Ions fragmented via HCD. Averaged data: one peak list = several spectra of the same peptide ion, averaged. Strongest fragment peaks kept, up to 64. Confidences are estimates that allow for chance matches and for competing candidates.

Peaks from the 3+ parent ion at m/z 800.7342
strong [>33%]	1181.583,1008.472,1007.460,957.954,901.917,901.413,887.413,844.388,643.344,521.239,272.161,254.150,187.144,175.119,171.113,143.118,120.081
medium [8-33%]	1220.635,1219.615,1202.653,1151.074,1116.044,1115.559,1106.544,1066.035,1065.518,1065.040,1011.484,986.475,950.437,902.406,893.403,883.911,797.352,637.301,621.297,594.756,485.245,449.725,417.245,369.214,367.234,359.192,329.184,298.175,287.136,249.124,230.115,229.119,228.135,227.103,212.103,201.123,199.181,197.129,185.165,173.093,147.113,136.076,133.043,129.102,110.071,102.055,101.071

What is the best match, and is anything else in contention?
VATITLNPAYDLVGFC(+57.02)PEIER plus a sodium ion in place of a proton (+21.982 Da), site not determined
How sure: high, 99%

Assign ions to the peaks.
y1 = 175.119; y3 = 417.245; y5 = 643.344; y7 = 950.437; y8 = 1007.460; y9 = 1106.544; y10 = 1219.615; y14++ = 844.388; y15++ = 901.413; y16++ = 957.954; y17++ = 1008.472; y19++ = 1115.559; y20++ = 1151.074; b2 = 171.113; b3 = 272.161; b11 = 1181.583; y2-NH3 = 287.136; b3-H2O = 254.150; b4-H2O = 367.234; a2 = 143.118; AT internal = 173.093; NP internal = 212.103; PE internal = 227.103; LN internal = 228.135; TLN internal = 329.184; imm E = 102.055; imm F = 120.081; imm C(cam) = 133.043; imm Y = 136.076; y15++ 13C = 901.917; y15++ 13C2 = 902.406; y19++ 13C = 1116.044; y10 13C = 1220.635

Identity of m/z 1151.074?
Identity of m/z 1151.074: y20++ - the last 20 residues (ATITLNPAYDLVGFCPEIER), charge 2+.

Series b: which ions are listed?
b2, b3 and b11.